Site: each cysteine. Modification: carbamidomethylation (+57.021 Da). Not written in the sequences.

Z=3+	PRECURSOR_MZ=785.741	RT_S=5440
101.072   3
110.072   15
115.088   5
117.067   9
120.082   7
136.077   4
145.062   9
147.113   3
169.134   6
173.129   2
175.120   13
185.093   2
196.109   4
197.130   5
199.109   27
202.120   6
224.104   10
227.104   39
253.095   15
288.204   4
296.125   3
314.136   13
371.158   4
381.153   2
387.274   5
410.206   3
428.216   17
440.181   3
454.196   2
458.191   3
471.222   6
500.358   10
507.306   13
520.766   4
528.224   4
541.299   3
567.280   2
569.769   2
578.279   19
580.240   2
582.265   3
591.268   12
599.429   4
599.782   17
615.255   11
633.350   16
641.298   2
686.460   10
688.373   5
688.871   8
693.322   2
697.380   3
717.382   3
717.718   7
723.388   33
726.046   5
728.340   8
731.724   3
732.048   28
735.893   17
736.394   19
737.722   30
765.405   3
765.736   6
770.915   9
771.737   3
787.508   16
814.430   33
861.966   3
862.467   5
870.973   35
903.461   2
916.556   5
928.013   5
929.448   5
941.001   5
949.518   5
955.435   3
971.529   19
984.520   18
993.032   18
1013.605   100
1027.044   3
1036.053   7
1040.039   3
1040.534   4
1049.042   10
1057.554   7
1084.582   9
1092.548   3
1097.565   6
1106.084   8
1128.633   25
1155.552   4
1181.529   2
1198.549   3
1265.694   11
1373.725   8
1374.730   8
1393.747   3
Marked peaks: 175.120 = y1 +R, 288.204 = y2 +L, 387.274 = y3 +V, 500.358 = y4 +L, 599.429 = y5 +V, 686.460 = y6 +S, 787.508 = y7 +T, 916.556 = y8 +E, 1013.605 = y9 +P, 507.306 = y9^2, 1128.633 = y10 +D, 1265.694 = y11 +H, 633.350 = y11^2, 1393.747 = y12 +Q, 697.380 = y12^2, 770.915 = y13^2 +F, 814.430 = y14^2 +S, 870.973 = y15^2 +L, 949.518 = y16^2 +R[+0.9840], 993.032 = y17^2 +S, 1057.554 = y18^2 +E, 1106.084 = y19^2 +P, 737.722 = y19^3, 145.062 = b2 +GS, 371.158 = b4 +PE, 458.191 = b5 +S, 688.373 = y12-H2O^2, 688.871 = y12-NH3^2, 861.966 = y15-H2O^2, 862.467 = y15-NH3^2, 941.001 = y16-NH3^2, 984.520 = y17-NH3^2, 1049.042 = y18-NH3^2, 1097.565 = y19-NH3^2, 224.104 = b3-H2O, 440.181 = b5-H2O, 117.067 = a2, 185.093 = internal SP, 199.109 = internal PE-CO, 227.104 = internal PE, 253.095 = internal HD, 296.125 = internal SPE-H2O, 314.136 = internal SPE, 381.153 = internal QHD, 471.222 = internal PESR[+0.9840], 528.224 = internal FQHD, 101.072 = Imm-Q, 110.072 = Imm-H, 120.082 = Imm-F
Likeliest peptide: GSPESR[+0.9840]LSFQHDPETSVLVLR
How sure: almost certain, 99%
PTMs: citrullination on R6 | Monoisotopic mass: 2354.1866 Da | Bond coverage: 19 of 20 | Precursor neutral mass: 2354.201 Da | Order not shown by the fragments: G1-S2

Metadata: Species sampled: Homo sapiens. The sample: material: saliva; clinical group: healthy; fraction: 5. Protease: trypsin. The technique used to fragment the peptides was HCD.